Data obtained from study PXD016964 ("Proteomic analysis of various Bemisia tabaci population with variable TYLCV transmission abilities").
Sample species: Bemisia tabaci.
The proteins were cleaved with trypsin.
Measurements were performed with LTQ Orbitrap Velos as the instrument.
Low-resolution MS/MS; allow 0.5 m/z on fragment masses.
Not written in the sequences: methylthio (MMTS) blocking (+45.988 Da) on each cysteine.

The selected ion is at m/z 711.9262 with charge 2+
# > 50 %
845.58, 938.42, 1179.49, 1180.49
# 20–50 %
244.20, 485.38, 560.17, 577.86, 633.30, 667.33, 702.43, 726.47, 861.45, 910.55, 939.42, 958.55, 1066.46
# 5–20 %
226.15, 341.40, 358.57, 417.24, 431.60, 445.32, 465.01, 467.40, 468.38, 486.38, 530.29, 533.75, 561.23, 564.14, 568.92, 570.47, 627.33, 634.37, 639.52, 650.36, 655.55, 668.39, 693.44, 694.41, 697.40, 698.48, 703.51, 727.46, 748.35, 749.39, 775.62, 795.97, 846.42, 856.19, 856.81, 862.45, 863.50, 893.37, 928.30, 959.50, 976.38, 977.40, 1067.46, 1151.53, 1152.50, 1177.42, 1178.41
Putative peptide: ILFRPVPDQLPK
Est. probability: 0.99
Other possibilities: n/a
Mods: none | Chemical formula: C68H111N17O16 | Calculated monoisotopic mass: 1421.8395 Da | Precursor mass error: -1.1 ppm | Explained intensity: 46% | Bond coverage: 7 of 11 | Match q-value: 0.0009 | Organism: Bemisia tabaci
Ions assigned:
y2	244.20
y4	485.38
y6	697.40
y8	893.37
y11²⁺	655.55
b4	530.29
b5	627.33
b6	726.47
b8	938.42
b9	1066.46
b10	1179.49
y2-H2O	226.15
y4-H2O	467.40
y4-NH3	468.38
parent-H2O²⁺	702.43
y4 iso1	486.38
b6 iso1	727.46
b8 iso1	939.42
b9 iso1	1067.46
b10 iso1	1180.49